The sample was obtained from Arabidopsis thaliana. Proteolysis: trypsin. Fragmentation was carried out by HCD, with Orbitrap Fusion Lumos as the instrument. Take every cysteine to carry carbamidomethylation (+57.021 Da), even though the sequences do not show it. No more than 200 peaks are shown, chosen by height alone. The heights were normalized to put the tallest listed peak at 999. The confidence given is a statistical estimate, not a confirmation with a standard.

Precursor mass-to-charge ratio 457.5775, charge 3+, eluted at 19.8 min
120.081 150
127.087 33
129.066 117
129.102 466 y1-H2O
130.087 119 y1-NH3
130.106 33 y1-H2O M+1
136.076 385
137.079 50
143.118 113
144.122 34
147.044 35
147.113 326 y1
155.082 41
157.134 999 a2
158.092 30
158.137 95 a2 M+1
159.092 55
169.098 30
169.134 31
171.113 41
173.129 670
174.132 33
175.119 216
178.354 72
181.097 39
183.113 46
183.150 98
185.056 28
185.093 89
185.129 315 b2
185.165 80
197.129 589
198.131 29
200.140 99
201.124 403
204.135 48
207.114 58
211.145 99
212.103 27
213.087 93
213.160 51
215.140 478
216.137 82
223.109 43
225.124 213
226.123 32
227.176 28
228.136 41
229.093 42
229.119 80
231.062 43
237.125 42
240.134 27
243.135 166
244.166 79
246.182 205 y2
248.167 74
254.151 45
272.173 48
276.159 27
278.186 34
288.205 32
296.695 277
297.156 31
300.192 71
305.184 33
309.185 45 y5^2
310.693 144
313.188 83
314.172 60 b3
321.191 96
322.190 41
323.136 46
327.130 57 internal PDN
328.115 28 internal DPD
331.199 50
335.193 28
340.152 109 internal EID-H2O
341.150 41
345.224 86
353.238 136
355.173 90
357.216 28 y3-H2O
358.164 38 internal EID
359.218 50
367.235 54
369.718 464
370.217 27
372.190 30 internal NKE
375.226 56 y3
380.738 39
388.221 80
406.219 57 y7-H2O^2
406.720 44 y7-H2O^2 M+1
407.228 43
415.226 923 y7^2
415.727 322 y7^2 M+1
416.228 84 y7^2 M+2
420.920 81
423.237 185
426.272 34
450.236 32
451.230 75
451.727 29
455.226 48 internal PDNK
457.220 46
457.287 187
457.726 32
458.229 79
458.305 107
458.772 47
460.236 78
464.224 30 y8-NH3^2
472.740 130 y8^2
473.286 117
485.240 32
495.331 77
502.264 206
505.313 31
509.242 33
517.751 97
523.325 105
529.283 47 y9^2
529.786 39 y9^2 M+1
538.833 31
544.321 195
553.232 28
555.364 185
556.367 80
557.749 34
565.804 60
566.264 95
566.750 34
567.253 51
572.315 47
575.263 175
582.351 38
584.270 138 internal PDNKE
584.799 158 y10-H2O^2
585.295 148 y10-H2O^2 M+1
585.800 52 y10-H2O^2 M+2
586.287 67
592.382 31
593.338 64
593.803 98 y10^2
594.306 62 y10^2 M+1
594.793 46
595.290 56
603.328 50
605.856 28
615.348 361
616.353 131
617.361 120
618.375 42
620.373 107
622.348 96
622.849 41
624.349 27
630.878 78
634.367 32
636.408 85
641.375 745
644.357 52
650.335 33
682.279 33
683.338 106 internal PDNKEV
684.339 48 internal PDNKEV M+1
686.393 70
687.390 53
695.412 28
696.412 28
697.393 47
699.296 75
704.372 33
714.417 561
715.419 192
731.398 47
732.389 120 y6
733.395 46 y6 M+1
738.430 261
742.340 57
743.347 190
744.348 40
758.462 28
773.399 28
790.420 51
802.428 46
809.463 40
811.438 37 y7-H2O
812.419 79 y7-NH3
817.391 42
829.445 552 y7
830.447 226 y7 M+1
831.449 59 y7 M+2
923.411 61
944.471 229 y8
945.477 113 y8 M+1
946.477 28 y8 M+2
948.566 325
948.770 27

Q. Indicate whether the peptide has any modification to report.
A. None to report.

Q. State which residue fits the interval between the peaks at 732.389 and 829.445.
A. The observed gap, 97.056, agrees with the residue mass of proline (P), 97.053.

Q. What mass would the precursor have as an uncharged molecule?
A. Take the m/z, subtract 1.00728, multiply what remains by 3, and you get 1369.711 Da.

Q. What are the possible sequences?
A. ALEIDPDNKEVK
Estimated probability: 0.99

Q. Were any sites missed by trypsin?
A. 1 found, after K9.